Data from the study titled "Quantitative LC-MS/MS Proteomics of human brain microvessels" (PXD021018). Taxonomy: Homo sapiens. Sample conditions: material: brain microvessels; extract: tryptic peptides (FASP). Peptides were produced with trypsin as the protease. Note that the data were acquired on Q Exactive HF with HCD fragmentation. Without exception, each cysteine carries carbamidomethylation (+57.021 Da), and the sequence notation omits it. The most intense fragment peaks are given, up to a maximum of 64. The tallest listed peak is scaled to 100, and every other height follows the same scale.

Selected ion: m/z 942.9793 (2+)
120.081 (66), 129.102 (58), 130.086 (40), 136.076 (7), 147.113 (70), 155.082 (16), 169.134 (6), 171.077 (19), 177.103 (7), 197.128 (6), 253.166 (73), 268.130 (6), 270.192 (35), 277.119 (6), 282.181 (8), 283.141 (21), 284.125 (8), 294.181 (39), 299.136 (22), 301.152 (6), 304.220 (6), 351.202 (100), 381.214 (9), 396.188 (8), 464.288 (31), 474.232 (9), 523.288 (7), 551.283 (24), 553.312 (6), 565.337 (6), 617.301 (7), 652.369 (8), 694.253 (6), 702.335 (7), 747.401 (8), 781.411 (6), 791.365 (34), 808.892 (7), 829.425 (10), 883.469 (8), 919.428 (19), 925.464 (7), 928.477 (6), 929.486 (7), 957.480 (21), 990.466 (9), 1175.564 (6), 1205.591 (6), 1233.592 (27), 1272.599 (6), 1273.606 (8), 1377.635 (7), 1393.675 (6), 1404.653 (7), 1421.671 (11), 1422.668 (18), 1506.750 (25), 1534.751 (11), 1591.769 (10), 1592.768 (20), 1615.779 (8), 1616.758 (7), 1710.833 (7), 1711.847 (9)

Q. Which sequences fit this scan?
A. IRPGEFEQFESTIGFK 99%

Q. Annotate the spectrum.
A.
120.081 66 imm(F)
129.102 58 y1-18
130.086 40 y1-17
136.076 7 ?
147.113 70 y1
155.082 16 int PG
169.134 6 ?
171.077 19 ?
177.103 7 ?
197.128 6 ?
253.166 73 b2-17
268.130 6 ?
270.192 35 b2
277.119 6 int EF
282.181 8 ?
283.141 21 ?
284.125 8 int PGE
294.181 39 y2
299.136 22 ?
301.152 6 ?
304.220 6 ?
351.202 100 y3
381.214 9 ?
396.188 8 ?
464.288 31 y4
474.232 9 ?
523.288 7 ?
551.283 24 ?
553.312 6 b5
565.337 6 y5
617.301 7 b10(2+)
652.369 8 y6
694.253 6 ?
702.335 7 b12-18(2+)
747.401 8 ?
781.411 6 y7
791.365 34 ?
808.892 7 ?
829.425 10 b7
883.469 8 ?
919.428 19 ?
925.464 7 ?
928.477 6 y8
929.486 7 a8
957.480 21 b8
990.466 9 ?
1175.564 6 ?
1205.591 6 a10
1233.592 27 b10
1272.599 6 ?
1273.606 8 ?
1377.635 7 ?
1393.675 6 a12
1404.653 7 b12-17
1421.671 11 b12
1422.668 18 b12 13C
1506.750 25 ?
1534.751 11 b13
1591.769 10 b14
1592.768 20 ?
1615.779 8 y14
1616.758 7 ?
1710.833 7 ?
1711.847 9 ?

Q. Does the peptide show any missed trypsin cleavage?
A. The peptide contains none.